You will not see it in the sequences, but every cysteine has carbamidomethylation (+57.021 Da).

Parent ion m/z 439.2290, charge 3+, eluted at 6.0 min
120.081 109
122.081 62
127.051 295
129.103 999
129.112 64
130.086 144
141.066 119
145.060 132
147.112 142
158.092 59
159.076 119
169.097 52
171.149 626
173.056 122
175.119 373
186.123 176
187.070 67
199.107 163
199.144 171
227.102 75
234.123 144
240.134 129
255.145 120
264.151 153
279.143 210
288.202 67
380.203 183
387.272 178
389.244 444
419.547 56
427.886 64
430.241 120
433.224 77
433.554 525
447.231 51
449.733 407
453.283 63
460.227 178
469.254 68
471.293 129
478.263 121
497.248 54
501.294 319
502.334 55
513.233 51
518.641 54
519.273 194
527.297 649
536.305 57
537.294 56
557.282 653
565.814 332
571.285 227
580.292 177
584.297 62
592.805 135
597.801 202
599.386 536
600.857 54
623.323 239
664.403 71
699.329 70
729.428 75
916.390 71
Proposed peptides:
* NFRGQRPGGGNR [high]
Cleavages seen: 4 of 11
Protein: Nucleolar RNA helicase 2 (Ddx21, Q9JIK5)
Protein positions: 828-839
Measured neutral mass: 1314.665 Da
Stretches of unproven order: N1-R3, G4-R6, G8-N11
Annotation:
m/z 120.081: Imm-F
m/z 129.112: Imm-R
m/z 158.092: y1-NH3
m/z 175.119: y1
m/z 234.123: a2
m/z 279.143: y6^2
m/z 380.203: b6^2
m/z 433.224: precursor-H2O^3
m/z 433.554: precursor-NH3^3
m/z 449.733: y9^2
m/z 460.227: y5
m/z 519.273: y10-NH3^2
m/z 557.282: y6
m/z 571.285: b11^2
m/z 592.805: y11-NH3^2

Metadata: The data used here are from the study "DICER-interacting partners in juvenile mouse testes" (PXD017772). Sample source (organism): Mus musculus. Anti-DICER or rabbit IgG immunoprecipitation from 17–18 dpp testis lysate, on-bead trypsin digestion; Easy-nLC1200 C18 nanoLC, 30 min gradient, Q Exactive HF-X data-dependent HCD top10; Mascot/Proteome Discoverer search. Sample details: material: testis lysate; time: 17-18 days postpartum; treatment: anti-DICER immunoprecipitation; extract: immunoprecipitate, on-bead trypsin digest. Proteolysis was carried out with trypsin. Spectra were recorded on Q Exactive HF-X using HCD fragmentation.